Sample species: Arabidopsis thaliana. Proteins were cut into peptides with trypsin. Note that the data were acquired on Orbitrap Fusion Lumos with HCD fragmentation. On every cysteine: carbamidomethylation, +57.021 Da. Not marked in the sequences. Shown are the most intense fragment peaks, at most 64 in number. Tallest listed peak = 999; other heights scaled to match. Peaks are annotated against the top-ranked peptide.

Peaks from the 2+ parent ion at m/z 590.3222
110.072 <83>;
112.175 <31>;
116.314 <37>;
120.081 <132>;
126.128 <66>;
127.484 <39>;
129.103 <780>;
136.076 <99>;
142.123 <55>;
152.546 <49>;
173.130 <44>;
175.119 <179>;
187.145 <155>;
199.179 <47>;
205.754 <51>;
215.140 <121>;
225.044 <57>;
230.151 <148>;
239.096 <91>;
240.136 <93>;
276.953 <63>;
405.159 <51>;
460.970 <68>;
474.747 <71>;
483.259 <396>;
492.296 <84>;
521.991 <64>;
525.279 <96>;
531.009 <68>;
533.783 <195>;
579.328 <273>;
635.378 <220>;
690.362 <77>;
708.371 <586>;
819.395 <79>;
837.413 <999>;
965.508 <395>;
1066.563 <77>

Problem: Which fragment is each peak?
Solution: {"immonium F": 120.081, "y1": 175.119, "a2": 187.145, "b2": 215.140, "int. TK": 230.151, "y8-NH3^2": 474.747, "y8^2": 483.259, "y4": 492.296, "y9^2": 533.783, "y5": 579.328, "y6-H2O": 690.362, "y6": 708.371, "y7": 837.413, "y8": 965.508, "y9": 1066.563}

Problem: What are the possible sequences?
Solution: LTKEESGFLR
Match probability: 0.99

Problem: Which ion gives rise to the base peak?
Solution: The peak at m/z 837.413 is y7: the last 7 residues (EESGFLR), charge 1+.

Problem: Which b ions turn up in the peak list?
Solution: b2.